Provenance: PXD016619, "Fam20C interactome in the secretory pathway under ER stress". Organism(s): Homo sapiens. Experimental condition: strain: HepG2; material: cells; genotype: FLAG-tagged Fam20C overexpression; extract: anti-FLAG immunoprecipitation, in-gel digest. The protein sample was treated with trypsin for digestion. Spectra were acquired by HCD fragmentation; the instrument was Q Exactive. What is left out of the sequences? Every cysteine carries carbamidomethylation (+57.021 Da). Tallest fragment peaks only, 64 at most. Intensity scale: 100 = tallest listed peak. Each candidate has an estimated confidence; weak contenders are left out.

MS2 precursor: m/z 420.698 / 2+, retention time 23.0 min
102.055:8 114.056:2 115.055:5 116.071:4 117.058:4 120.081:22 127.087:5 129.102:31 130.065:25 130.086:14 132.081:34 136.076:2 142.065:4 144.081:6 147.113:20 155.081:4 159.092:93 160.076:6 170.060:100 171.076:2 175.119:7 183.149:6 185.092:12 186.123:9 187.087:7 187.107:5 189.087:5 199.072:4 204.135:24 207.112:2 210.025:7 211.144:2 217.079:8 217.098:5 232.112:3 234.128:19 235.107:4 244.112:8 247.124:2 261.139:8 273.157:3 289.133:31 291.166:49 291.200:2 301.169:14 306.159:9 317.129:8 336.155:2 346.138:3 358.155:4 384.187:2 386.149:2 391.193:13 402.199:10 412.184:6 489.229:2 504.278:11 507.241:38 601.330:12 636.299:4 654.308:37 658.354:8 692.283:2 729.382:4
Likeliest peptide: WFSESGK, 99%
PTMs: none | Chemical formula: C39H53N9O12 | Calculated mass: 839.3814 Da | Matched intensity: 49% | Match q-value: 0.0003 | Protein's organism: Homo sapiens | Neutral mass: 839.381 Da | Order not fixed by the main ion series: S3-E4
Matched peaks: 159.092 -> immonium W, 291.166 -> y3+, 507.241 -> y5+, 654.308 -> y6+, 129.102 -> y1-H2O+, 204.135 -> y2+, 120.081 -> immonium F, 147.113 -> y1+, 130.086 -> y1-NH3+, 402.199 -> y4-H2O+, 306.159 -> a2+, 186.123 -> y2-H2O+, 102.055 -> immonium E, 412.184 -> parent-NH3++, 217.098 -> int. FS-H2O, 187.107 -> y2-NH3+, 636.299 -> y6-H2O+, 235.107 -> int. FS, 273.157 -> y3-H2O+, 207.112 -> int. FS-CO, 489.229 -> y5-H2O+